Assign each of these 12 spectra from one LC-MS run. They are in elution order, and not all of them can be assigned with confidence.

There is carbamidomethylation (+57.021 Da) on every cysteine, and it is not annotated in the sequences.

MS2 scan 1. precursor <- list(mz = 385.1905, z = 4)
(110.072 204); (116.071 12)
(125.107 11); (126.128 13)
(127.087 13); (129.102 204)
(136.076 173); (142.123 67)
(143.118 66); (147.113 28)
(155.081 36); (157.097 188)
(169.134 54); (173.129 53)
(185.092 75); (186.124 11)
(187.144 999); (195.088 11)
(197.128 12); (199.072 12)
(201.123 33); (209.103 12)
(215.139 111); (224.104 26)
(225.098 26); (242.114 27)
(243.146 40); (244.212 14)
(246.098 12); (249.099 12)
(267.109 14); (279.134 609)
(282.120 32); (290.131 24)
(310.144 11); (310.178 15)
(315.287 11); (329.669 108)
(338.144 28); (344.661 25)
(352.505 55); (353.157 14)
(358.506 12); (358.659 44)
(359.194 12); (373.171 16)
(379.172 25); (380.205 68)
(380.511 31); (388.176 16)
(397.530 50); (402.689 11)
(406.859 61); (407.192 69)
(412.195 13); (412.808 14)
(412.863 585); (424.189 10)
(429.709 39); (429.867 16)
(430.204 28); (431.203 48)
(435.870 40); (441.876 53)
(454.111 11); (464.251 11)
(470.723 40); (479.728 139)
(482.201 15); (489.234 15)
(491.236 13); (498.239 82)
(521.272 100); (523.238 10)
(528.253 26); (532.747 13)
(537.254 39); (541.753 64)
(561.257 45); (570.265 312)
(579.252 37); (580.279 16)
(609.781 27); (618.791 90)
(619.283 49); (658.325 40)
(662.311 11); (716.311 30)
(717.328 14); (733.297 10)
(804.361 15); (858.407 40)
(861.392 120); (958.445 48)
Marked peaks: {"279.134": "y2 +PY", "464.251": "y4 +GK", "521.272": "y5 +G", "658.325": "y6 +H", "329.669": "y6^2", "858.407": "y8 +AE", "429.709": "y8^2", "498.239": "y9^2 +H", "541.753": "y10^2 +S", "570.265": "y11^2 +G", "380.511": "y11^3", "618.791": "y12^2 +P", "412.863": "y12^3", "662.311": "y13^2 +S", "441.876": "y13^3", "215.139": "b2 +TL", "489.234": "y9-H2O^2", "532.747": "y10-H2O^2", "561.257": "y11-H2O^2", "609.781": "y12-H2O^2", "197.128": "b2-H2O", "187.144": "a2", "127.087": "int PG-CO", "155.081": "int PG", "157.097": "int SP-CO", "173.129": "int LS-CO", "185.092": "int SP", "186.124": "int GK", "195.088": "int HG", "201.123": "int LS", "209.103": "int HA", "224.104": "int SPG-H2O", "225.098": "int SH", "242.114": "int SPG", "243.146": "int GGK", "249.099": "int EH-H2O", "267.109": "int EH", "282.120": "int GSH", "338.144": "int HAE", "353.157": "int GSHA", "379.172": "int PGSH", "380.205": "int HGGK", "579.252": "int PGSHAE", "110.072": "H immonium", "136.076": "Y immonium"}
Top candidate: TLSPGSHAEHGGKPY (near certain, 99%)
Theoretical neutral mass: 1536.7321 Da
Bonds covered: 10 of 14

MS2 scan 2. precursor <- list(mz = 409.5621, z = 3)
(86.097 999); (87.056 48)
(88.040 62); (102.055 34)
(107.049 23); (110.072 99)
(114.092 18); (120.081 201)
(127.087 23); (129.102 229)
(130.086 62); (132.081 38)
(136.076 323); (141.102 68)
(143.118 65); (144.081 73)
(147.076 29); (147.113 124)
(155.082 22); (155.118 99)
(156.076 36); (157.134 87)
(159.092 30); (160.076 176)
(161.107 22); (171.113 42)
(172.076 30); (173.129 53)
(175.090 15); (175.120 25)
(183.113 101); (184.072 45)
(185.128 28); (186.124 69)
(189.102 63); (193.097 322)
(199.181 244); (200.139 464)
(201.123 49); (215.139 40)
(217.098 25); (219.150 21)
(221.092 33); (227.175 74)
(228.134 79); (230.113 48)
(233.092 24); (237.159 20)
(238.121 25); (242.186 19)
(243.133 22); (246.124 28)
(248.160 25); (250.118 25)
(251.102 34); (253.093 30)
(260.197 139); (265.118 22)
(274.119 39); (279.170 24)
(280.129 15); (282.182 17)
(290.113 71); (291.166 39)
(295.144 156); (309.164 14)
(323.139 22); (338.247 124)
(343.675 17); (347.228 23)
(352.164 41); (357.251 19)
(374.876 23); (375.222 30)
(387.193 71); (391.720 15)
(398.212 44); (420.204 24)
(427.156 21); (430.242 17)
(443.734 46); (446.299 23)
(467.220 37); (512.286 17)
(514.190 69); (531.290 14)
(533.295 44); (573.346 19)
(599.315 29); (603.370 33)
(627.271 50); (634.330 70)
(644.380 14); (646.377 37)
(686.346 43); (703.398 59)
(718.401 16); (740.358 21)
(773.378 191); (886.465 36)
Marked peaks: {"147.113": "y1 +K", "260.197": "y2 +L", "375.222": "y3 +D", "512.286": "y4 +H", "599.315": "y5 +S", "686.346": "y6 +S", "343.675": "y6^2", "773.378": "y7 +S", "387.193": "y7^2", "886.465": "y8 +L", "443.734": "y8^2", "228.134": "b2 +NI", "129.102": "y1-H2O", "130.086": "y1-NH3", "242.186": "y2-H2O", "87.056": "a1", "200.139": "a2", "427.156": "int SSHD", "86.097": "L/I immonium", "88.040": "D immonium", "110.072": "H immonium"}
Top candidate: NILLSSSHDLK (near certain, 99%)
Theoretical neutral mass: 1225.6667 Da
Bonds covered: 9 of 10

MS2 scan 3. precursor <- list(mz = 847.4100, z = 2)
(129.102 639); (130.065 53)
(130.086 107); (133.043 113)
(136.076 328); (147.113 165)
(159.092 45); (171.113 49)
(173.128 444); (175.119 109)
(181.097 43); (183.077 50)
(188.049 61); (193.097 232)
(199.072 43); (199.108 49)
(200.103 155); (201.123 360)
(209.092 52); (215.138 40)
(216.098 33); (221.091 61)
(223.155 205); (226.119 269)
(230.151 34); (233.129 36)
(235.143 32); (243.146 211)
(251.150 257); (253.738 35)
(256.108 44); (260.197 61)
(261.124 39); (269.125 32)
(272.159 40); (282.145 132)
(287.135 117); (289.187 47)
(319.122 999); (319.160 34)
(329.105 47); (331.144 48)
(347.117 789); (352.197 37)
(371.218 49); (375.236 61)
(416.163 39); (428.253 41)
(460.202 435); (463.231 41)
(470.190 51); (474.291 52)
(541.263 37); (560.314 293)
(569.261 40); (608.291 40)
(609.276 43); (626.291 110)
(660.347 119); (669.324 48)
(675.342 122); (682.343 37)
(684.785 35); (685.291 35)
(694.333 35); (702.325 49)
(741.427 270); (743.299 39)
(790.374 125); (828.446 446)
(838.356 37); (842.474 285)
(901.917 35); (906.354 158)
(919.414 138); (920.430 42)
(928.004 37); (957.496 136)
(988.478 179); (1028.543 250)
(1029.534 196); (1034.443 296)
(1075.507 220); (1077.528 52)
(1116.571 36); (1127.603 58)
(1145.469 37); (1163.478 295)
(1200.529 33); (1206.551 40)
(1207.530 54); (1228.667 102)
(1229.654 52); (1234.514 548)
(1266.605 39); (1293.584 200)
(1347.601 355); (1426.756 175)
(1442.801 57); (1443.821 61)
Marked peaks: {"147.113": "y1 +K", "260.197": "y2 +I", "474.291": "y4 +DV", "828.446": "y8", "988.478": "y9 +C", "1075.507": "y10 +S", "1206.551": "y11 +M", "1293.584": "y12 +S", "201.123": "b2 +SI", "272.159": "b3 +A", "129.102": "y1-H2O", "130.086": "y1-NH3", "702.325": "y13-H2O^2", "173.128": "a2", "133.043": "C(cam) immonium"}
Top candidate: SIAQSMSCPAGEDVIK as its M+1 isotope (very likely, 90%)
Theoretical neutral mass: 1691.7859 Da
Bonds covered: 10 of 15

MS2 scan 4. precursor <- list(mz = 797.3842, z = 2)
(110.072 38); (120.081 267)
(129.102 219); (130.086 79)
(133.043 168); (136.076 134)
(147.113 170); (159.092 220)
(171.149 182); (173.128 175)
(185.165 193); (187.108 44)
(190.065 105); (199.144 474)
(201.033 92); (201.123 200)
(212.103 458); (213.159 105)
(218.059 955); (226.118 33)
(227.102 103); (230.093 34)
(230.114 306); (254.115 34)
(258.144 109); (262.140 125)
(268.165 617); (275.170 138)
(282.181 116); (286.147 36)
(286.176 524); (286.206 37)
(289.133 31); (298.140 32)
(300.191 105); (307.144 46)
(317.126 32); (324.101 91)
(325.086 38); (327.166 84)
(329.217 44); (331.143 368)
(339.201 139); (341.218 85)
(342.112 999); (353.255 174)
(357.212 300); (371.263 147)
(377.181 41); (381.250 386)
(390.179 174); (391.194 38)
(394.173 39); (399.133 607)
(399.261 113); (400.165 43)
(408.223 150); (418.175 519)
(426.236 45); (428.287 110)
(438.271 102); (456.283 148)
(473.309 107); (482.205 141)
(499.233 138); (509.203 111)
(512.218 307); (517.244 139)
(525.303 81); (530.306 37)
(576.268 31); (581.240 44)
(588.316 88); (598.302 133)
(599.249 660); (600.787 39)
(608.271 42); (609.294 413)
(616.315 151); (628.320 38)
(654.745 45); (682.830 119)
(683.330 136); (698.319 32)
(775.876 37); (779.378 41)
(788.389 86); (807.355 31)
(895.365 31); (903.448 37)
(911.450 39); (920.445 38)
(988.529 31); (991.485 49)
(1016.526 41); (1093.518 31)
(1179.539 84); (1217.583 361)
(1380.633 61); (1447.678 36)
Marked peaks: {"147.113": "y1 +K", "307.144": "y2 +C", "920.445": "y7", "991.485": "y8 +A", "1217.583": "y10 +PE", "609.294": "y10^2", "682.830": "y11^2 +F", "230.114": "b2 +(+43.01)-SV", "377.181": "b3 +F", "129.102": "y1-H2O", "130.086": "y1-NH3", "289.133": "y2-H2O", "418.175": "y3-H2O", "600.787": "y10-NH3^2", "212.103": "b2-H2O", "120.081": "F immonium", "133.043": "C(cam) immonium", "683.330": "y11^2+i"}
Top candidate: (+43.01)-SVFPEALNKEECK (likely, 70%) or another sequence or form (long shot, 30%)

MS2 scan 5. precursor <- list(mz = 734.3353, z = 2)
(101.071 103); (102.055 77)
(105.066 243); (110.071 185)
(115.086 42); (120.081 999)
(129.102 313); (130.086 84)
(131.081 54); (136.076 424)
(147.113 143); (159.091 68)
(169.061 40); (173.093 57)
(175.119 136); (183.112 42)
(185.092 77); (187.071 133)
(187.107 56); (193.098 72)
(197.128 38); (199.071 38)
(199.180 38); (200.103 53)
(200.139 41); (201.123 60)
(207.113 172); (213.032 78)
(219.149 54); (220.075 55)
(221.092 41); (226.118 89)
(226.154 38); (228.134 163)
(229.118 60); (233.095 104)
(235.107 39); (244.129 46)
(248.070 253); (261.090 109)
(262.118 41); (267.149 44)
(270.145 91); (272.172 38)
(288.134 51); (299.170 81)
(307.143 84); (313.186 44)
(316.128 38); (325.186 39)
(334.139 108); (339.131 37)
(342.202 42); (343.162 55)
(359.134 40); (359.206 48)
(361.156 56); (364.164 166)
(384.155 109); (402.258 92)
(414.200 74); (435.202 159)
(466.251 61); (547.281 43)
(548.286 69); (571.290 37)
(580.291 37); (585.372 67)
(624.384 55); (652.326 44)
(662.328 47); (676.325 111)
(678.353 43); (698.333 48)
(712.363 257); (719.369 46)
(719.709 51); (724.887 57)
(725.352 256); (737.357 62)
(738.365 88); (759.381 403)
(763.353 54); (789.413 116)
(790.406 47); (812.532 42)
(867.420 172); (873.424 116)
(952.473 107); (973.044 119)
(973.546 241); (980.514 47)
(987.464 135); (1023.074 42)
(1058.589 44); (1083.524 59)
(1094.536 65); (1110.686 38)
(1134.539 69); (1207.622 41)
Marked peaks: {"175.119": "y1 +R", "272.172": "y2 +P", "359.206": "y3 +S", "547.281": "y5 +TS", "676.325": "y6 +E", "789.413": "y7 +I", "952.473": "y8 +Y", "1083.524": "y9 +M", "221.092": "b2 +GY", "384.155": "b3 +Y", "193.098": "a2", "102.055": "E immonium", "136.076": "Y immonium", "548.286": "y5+i"}
Top candidate: GYYMYIETSSPR as its M+1 isotope (very likely, 90%)
Theoretical neutral mass: 1465.6548 Da
Bonds covered: 9 of 11

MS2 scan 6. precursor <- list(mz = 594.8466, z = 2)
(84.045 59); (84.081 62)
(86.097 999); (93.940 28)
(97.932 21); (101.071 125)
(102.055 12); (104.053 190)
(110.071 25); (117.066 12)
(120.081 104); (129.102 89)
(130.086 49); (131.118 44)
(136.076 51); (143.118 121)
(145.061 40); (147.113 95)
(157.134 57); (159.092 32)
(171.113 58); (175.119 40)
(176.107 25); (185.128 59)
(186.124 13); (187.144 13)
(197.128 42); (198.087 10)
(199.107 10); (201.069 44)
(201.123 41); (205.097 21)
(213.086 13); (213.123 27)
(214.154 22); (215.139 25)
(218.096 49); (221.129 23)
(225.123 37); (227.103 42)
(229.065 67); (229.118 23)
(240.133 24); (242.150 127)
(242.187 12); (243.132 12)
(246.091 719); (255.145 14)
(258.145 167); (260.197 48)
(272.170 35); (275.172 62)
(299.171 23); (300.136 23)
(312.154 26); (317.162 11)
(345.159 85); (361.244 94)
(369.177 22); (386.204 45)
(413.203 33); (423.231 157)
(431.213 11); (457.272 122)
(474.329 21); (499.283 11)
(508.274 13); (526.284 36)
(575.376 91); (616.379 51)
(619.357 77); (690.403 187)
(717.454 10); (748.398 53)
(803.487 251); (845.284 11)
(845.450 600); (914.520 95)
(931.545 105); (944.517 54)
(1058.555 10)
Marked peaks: {"147.113": "y1 +K", "260.197": "y2 +L", "361.244": "y3 +T", "474.329": "y4 +L", "575.376": "y5 +T", "690.403": "y6 +D", "803.487": "y7 +L", "931.545": "y8 +Q", "145.061": "b2 +SG", "258.145": "b3 +L", "386.204": "b4 +Q", "499.283": "b5 +L", "129.102": "y1-H2O", "130.086": "y1-NH3", "242.187": "y2-H2O", "914.520": "y8-NH3", "457.272": "y8-H2O^2", "240.133": "b3-H2O", "369.177": "b4-NH3", "117.066": "a2", "299.171": "int GLQ", "431.213": "int DTLT", "84.045": "Q-NH3 immonium", "84.081": "K-NH3 immonium", "86.097": "L/I immonium", "101.071": "Q immonium"}
Top candidate: SGLQLDTLTLK (near certain, 99%)
Theoretical neutral mass: 1187.6762 Da
Bonds covered: 9 of 10

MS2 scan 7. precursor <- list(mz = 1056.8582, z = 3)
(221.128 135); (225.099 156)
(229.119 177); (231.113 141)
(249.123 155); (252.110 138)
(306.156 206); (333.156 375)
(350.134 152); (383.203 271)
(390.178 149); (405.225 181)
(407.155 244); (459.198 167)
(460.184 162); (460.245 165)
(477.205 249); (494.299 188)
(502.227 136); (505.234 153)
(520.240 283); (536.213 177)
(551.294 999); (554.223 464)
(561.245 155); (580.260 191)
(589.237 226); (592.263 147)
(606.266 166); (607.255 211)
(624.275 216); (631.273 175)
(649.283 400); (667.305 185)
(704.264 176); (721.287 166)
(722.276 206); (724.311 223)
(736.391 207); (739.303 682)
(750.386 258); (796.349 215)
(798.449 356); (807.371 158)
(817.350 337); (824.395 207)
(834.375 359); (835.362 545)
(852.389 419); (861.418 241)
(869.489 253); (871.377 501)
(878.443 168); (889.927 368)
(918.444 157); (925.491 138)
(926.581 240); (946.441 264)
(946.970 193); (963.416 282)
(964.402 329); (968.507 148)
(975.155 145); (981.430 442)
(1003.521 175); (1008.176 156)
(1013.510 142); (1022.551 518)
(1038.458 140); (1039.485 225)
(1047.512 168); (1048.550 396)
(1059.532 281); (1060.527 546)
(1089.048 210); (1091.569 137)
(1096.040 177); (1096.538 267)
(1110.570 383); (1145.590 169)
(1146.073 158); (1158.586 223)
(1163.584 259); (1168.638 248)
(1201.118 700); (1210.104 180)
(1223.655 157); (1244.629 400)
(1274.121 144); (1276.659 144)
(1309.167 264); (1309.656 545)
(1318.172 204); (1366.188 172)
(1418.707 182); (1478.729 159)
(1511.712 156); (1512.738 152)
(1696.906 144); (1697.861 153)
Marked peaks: {"383.203": "y3 +HVQ", "750.386": "y7", "878.443": "y8 +Q", "1048.550": "y10 +GL", "1163.584": "y11 +D", "1276.659": "y12 +L", "1366.188": "y24^2", "551.294": "b5", "889.927": "b15^2", "1060.527": "b18^2 +ILD", "1089.048": "b19^2 +G", "1145.590": "b20^2 +L", "1309.167": "b23^2 +QAQ", "229.119": "y2-NH3", "861.418": "y8-NH3", "1110.570": "b10-NH3", "1201.118": "b21-NH3^2", "306.156": "int PAH", "405.225": "int PAHV"}
Top candidate: LVSHNASVYRPFYEDILDGLQAQPAHVQ as its M+1 isotope (toss-up, 55%) or LVSHN(+0.98)ASVYRPFYEDILDGLQAQPAHVQ (long shot, 35%)
A deamidated peptide is hard to tell from a heavier isotope of the unmodified one.

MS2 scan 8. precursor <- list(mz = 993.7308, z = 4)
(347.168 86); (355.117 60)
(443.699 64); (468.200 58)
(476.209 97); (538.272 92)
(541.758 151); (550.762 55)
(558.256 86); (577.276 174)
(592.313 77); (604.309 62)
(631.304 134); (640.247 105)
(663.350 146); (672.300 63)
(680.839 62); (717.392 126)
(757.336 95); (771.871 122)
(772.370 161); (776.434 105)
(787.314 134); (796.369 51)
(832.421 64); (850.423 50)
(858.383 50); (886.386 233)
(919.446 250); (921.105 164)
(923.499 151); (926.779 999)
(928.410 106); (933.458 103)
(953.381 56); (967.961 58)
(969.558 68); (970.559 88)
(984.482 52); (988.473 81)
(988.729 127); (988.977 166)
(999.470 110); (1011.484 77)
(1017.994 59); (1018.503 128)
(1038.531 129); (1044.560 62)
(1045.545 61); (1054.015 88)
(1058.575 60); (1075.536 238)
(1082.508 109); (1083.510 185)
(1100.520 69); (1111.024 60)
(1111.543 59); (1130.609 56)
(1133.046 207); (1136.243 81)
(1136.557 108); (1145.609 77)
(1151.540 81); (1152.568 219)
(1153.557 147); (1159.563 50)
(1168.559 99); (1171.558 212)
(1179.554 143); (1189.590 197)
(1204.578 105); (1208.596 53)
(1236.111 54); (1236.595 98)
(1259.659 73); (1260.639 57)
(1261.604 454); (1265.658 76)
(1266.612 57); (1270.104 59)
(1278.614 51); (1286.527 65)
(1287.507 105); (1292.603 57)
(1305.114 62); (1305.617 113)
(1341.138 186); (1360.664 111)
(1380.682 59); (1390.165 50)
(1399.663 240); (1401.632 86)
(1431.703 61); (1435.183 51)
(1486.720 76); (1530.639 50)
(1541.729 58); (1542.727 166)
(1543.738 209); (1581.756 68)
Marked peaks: {"347.168": "y3 +GDR", "476.209": "y4 +E", "604.309": "y5 +K", "717.392": "y6 +L", "832.421": "y7 +D", "919.446": "y8 +S", "1018.503": "y9 +V", "1075.536": "y10 +G", "538.272": "y10^2", "1204.578": "y11 +E", "1261.604": "y12 +G", "631.304": "y12^2", "1360.664": "y13 +V", "680.839": "y13^2", "1431.703": "y14 +A", "796.369": "y15^2 +C", "1017.994": "y20^2", "1082.508": "y21^2 +E", "1179.554": "y23^2 +GH", "1236.111": "y24^2 +L", "933.458": "y27^3 +PMV", "1435.183": "y28^2 +A", "355.117": "b3 +HGC", "468.200": "b4 +I", "640.247": "b6 +GD", "787.314": "b7 +F", "886.386": "b8 +V", "443.699": "b8^2", "999.470": "b9 +L", "1100.520": "b10 +T", "550.762": "b10^2", "1171.558": "b11 +A", "1399.663": "b13 +PM", "967.961": "b18^2", "1011.484": "b19^2 +S", "1083.510": "b21^2 +SG", "1133.046": "b22^2 +V", "1189.590": "b23^2 +I", "1305.114": "b25^2 +CA", "984.482": "b29^3", "541.758": "b10-H2O^2", "1153.557": "b11-H2O", "577.276": "b11-H2O^2", "988.473": "precursor-H2O^4", "988.729": "precursor-NH3^4", "988.977": "precursor-NH3^4+i", "1305.617": "b25^2+i"}
Top candidate: HGCIGDFVLTAPMVLGHESSGVICAVGEGVSDLKEGDR as its M+3 isotope (near certain, 99%)
Theoretical neutral mass: 3967.8867 Da
Bonds covered: 29 of 37

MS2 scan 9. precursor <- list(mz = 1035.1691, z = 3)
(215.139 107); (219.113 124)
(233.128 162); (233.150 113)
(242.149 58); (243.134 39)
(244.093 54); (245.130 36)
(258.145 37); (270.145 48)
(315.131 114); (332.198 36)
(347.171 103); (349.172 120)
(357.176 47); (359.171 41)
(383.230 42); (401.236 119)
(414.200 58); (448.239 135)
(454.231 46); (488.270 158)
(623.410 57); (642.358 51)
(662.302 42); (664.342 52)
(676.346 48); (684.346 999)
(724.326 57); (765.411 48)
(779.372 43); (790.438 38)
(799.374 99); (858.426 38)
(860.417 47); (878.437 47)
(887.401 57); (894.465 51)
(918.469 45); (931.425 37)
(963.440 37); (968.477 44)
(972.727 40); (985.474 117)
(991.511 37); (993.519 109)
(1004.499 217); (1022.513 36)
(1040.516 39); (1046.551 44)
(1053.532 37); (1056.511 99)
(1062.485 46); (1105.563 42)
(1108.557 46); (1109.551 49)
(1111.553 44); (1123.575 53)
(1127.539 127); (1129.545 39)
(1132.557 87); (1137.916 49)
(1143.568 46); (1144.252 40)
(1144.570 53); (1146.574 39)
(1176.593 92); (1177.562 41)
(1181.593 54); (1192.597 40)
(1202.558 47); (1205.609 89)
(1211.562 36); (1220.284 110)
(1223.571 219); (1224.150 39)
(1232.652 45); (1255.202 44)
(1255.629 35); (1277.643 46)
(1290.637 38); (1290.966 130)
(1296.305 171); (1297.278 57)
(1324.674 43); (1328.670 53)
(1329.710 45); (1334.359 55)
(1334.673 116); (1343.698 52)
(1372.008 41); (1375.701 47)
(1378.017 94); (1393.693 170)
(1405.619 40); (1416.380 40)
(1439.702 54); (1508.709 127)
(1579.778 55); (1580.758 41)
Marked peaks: {"684.346": "y5", "799.374": "y6 +D", "985.474": "y8 +SV", "1056.511": "y9 +A", "1127.539": "y10 +A", "1405.619": "b13", "724.326": "b7-NH3", "258.145": "int GSI", "315.131": "int QDA", "357.176": "int LQD"}
Top candidate: QNALQDAYADVDTGSIQALAASVDPPWER as its M+2 isotope (toss-up, 45%) or Q(+0.98)NALQDAYADVDTGSIQALAASVDPPWER as its M+1 isotope (long shot, 30%) or QN(+0.98)ALQDAYADVDTGSIQALAASVDPPWER as its M+1 isotope (long shot, 10%) or another sequence or form (long shot, 15%)
A deamidated peptide is hard to tell from a heavier isotope of the unmodified one.

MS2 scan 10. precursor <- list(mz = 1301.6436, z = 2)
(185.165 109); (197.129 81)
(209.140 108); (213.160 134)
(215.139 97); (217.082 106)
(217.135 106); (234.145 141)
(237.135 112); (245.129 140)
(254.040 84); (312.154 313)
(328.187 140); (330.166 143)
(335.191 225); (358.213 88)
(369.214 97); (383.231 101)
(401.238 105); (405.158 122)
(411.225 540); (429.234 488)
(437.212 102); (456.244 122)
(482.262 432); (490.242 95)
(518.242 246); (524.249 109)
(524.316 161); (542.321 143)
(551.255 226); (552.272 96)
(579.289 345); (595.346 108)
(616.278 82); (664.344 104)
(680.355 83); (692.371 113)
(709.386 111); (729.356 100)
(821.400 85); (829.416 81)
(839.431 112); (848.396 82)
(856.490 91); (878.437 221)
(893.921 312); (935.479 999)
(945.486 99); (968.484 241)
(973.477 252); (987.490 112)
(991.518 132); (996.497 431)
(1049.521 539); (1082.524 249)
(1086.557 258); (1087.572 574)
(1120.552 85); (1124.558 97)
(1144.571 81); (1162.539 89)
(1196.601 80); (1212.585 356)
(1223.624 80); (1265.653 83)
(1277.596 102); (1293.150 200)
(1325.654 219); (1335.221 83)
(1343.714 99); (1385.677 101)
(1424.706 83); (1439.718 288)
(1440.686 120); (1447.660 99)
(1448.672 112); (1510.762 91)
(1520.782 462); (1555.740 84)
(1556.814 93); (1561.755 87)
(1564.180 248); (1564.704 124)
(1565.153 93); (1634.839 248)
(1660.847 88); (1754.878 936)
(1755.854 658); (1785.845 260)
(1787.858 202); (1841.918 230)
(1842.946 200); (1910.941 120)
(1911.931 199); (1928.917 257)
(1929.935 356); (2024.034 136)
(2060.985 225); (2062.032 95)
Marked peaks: {"234.145": "y2 +SK", "335.191": "y3 +T", "482.262": "y4 +F", "595.346": "y5 +I", "709.386": "y6 +N", "935.479": "y8 +PE", "1049.521": "y9 +N", "1212.585": "y10 +Y", "1325.654": "y11 +L", "1440.686": "y12 +N(+0.98)", "1755.854": "y15 +PFA", "878.437": "y15^2", "1929.935": "y17 +SS", "2060.985": "y18 +M", "213.160": "b2 +VI", "328.187": "b3 +D", "429.234": "b4 +T", "542.321": "b5 +I", "1277.596": "b12", "692.371": "y6-NH3", "821.400": "y7-NH3", "1911.931": "y17-H2O", "411.225": "b4-H2O", "524.316": "b5-H2O", "829.416": "b8-H2O", "1144.571": "b11-H2O", "185.165": "a2", "401.238": "a4", "1293.150": "precursor-NH3^2", "312.154": "int IDT-H2O", "330.166": "int IDT"}
Top candidate: VIDTIMSSPFAN(+0.98)LYNPENIFTSK (very likely, 85%) or another sequence or form (long shot, 15%)
Theoretical neutral mass: 2601.2673 Da
Bonds covered: 16 of 22

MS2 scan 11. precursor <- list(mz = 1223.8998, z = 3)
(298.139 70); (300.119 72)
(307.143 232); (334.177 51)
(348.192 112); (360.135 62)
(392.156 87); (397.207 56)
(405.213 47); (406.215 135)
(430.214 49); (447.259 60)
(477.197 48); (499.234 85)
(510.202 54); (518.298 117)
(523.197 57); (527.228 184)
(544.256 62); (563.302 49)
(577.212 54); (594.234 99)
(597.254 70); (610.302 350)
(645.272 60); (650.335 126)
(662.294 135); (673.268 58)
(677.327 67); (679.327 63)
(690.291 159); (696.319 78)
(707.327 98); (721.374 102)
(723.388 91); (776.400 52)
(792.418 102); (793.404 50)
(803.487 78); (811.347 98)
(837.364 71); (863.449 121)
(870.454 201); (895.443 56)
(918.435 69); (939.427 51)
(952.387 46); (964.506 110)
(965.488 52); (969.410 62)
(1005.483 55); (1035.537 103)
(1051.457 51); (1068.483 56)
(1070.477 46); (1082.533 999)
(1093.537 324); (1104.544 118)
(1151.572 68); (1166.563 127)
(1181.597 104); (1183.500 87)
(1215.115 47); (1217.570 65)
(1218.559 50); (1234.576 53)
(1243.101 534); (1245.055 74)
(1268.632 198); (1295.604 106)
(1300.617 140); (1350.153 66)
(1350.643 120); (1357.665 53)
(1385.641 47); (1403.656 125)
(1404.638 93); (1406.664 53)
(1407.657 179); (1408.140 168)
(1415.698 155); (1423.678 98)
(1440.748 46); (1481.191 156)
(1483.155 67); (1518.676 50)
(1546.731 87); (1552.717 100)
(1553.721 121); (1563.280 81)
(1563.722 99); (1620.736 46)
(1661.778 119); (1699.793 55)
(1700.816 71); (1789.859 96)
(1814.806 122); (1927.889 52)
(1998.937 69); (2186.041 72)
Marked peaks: {"307.143": "y2 +CK", "406.215": "y3 +V", "610.302": "y5 +GF", "723.388": "y6 +I", "870.454": "y7 +F", "1082.533": "y9 +PD", "1181.597": "y10 +V", "1268.632": "y11 +S", "1415.698": "y12 +F", "1546.731": "y13 +M", "1661.778": "y14 +D", "1789.859": "y15 +K", "895.443": "y15^2", "2186.041": "y19", "1093.537": "y19^2", "1243.101": "y22^2 +PSD", "1300.617": "y23^2 +D", "1350.153": "y24^2 +V", "1407.657": "y25^2 +D", "1481.191": "y26^2 +F", "430.214": "b4", "544.256": "b5 +N", "707.327": "b6 +Y", "969.410": "b8 +FD", "1068.483": "b9 +V", "1183.500": "b10 +D", "1234.576": "y22-NH3^2", "1553.721": "y27-H2O^2", "527.228": "b5-NH3", "690.291": "b6-NH3", "837.364": "b7-NH3", "952.387": "b8-NH3", "1051.457": "b9-NH3", "679.327": "a6", "1217.570": "precursor-NH3^3", "298.139": "int PEA", "300.119": "int DPS", "334.177": "int FSV", "360.135": "int MNN", "392.156": "int NNY", "397.207": "int PEAV", "477.197": "int FDVD", "523.197": "int MNNY", "597.254": "int PSDPEA", "677.327": "int PDFIGF"}
Top candidate: IAMNNYFDVDPSDPEAVKDMFSVPDFIGFVCK as its M+2 isotope (near certain, 99%)
Theoretical neutral mass: 3666.6721 Da
Bonds covered: 20 of 31

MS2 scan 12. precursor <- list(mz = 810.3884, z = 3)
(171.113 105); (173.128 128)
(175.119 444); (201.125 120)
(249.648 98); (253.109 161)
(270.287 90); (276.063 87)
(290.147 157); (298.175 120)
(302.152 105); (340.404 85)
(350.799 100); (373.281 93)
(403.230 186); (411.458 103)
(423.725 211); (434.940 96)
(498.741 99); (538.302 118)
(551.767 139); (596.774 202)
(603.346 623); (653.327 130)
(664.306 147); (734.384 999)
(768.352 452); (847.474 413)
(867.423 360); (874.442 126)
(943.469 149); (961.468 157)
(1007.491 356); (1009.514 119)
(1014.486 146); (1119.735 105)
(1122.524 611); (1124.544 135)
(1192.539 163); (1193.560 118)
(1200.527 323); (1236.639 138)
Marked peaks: {"175.119": "y1 +R", "290.147": "y2 +D", "403.230": "y3 +L", "603.346": "y5 +SL", "734.384": "y6 +M", "847.474": "y7 +I", "1007.491": "y8 +C", "1122.524": "y9 +D", "664.306": "b7", "874.442": "b9 +PL", "961.468": "b10 +S", "1192.539": "b12 +CA", "596.774": "b12^2", "653.327": "b13^2 +L", "768.352": "y13-H2O^2", "943.469": "b10-H2O", "173.128": "int LS-CO", "201.125": "int LS", "276.063": "int DC", "298.175": "int PLS"}
Top candidate: GSGPHIDPLSCALDCIMSLLDR as its M+2 isotope (near certain, 99%)
Theoretical neutral mass: 2426.1392 Da
Bonds covered: 12 of 21

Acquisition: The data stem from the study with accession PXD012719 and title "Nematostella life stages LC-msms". Origin (species): Nematostella vectensis. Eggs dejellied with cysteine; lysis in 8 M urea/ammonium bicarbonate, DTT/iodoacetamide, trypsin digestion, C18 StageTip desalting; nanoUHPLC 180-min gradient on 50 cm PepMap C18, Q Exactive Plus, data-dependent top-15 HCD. Enzyme used for proteolysis: trypsin. Precursor fragmentation: HCD.